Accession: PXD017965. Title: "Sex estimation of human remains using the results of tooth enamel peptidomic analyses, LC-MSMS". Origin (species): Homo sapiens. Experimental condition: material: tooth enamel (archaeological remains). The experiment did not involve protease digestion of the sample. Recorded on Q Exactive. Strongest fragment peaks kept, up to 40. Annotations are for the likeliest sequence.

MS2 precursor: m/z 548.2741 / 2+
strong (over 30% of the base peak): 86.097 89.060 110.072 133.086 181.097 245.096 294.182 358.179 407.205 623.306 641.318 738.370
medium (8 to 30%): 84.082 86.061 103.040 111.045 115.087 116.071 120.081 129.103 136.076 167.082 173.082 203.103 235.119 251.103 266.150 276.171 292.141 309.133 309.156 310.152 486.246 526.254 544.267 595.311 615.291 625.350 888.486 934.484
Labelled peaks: y7+ (738.370); imm(H) (110.072); imm(L/I) (86.097); b3+ (358.179); b2+ (245.096); y6+ (641.318); b3-CH4SO+ (294.182); PPHPGH internal (623.306); y4+ (407.205); b2-CH4SO+ (181.097); y3-H2O+ (292.141); y1+ (116.071); PHPGH internal (526.254); y2-H2O+ (235.119); y3+ (310.152); y5+ (544.267); PPHPG internal (486.246); b6-CH4SO+ (625.350)
What it could be:
#1 M(+15.99)PLPPHPGHP [99%]
Monoisotopic mass: 1094.5331 Da
Error: +0.5 ppm
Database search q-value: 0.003
Measured neutral mass: 1094.534 Da
Residues whose order the peaks leave open: M1-P2, G8-H9